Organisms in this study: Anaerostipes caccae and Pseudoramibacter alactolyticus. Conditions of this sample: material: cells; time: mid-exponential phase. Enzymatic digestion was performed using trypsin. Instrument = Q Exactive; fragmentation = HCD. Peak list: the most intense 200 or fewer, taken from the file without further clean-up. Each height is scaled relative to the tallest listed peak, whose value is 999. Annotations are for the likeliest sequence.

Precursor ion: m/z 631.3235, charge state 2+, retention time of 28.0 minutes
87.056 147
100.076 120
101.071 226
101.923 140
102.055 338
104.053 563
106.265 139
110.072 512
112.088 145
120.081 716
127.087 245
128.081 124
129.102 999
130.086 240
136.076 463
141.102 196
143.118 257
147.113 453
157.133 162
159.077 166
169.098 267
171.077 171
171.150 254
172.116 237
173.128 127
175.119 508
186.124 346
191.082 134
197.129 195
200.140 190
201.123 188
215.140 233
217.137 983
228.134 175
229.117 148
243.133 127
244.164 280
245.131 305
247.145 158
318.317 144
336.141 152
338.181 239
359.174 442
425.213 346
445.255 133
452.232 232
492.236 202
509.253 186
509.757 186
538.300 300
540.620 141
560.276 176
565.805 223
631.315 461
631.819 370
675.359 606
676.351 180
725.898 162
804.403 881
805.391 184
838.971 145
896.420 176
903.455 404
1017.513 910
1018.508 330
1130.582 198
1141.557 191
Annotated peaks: a2+ at 217.137, y8+ at 1017.513, y6+ at 804.403, y5+ at 675.359, imm M at 104.053, imm H at 110.072, y1+ at 175.119, imm Y at 136.076, b3+ at 359.174, y7+ at 903.455, y3+ at 425.213, imm E at 102.055, y8+ M+1 at 1018.508, b2+ at 245.131, y4+ at 538.300, y2+ at 338.181, y7++ at 452.232, y9++ at 565.805, y9+ at 1130.582, internal LN-CO at 200.140, internal LS at 201.123, y8++ M+1 at 509.757, y8++ at 509.253, internal LN at 228.134, internal VE at 229.117, imm N at 87.056, imm R-NH3 at 112.088, internal LS-CO at 173.128
First choice: MLNVEHLSYR (confidence 99%)
Mods: none; Molecular formula: C55H88N16O16S; Intensity explained: 52%; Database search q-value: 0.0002; Protein match: FeS assembly ATPase SufC (ANACAC_00901, B0MBW1); Taxon: Anaerostipes caccae; Stretches of unproven order: none